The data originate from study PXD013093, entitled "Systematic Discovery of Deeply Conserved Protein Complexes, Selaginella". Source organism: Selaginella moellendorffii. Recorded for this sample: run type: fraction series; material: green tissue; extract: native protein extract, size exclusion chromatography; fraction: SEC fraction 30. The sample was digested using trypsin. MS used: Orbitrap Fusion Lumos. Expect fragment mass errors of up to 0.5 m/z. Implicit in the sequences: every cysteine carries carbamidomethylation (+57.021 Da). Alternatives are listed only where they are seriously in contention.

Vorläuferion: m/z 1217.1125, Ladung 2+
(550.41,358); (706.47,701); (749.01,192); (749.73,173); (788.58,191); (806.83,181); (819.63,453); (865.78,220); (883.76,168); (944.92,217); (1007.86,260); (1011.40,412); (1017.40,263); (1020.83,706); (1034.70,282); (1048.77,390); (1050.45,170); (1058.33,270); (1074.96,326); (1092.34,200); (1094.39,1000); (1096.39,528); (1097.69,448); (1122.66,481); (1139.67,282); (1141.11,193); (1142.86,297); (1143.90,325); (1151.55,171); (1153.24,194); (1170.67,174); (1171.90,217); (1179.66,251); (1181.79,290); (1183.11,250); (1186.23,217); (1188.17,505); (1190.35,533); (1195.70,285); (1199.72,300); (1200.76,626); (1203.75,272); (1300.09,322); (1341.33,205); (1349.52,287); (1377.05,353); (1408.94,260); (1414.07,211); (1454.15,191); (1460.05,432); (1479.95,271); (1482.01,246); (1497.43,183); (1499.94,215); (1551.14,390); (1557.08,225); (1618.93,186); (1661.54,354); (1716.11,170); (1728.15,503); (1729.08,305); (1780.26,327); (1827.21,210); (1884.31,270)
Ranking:
- VFFPYTQAATM[+15.9949]LLDLGVDPYR (prob. 0.99)
Bond coverage: 10 of 20
Protein: Uncharacterized protein (SELMODRAFT_176660, D8S3X4)
Location: 497-517
Species: Selaginella moellendorffii
Neutral mass: 2432.210 Da
Order not shown by the fragments: V1-F2, P4-Y5, T6-Q7, T10-L13, G16-V17, D18-R21
Annotation: 550.41 is y4 | 706.47 is y6 | 819.63 is y7 | 1408.94 is y12 | 1479.95 is y13 | 1551.14 is y14 | 1780.26 is y16 | 1020.83 is y18++ | 1094.39 is y19++ | 883.76 is b7 | 1499.94 is b13 | 1728.15 is b15 | 1884.31 is b17 | 1142.86 is y10-H2O | 865.78 is b7-H2O | 1007.86 is b9-H2O | 1482.01 is b13-H2O | 1729.08 is b15 M+1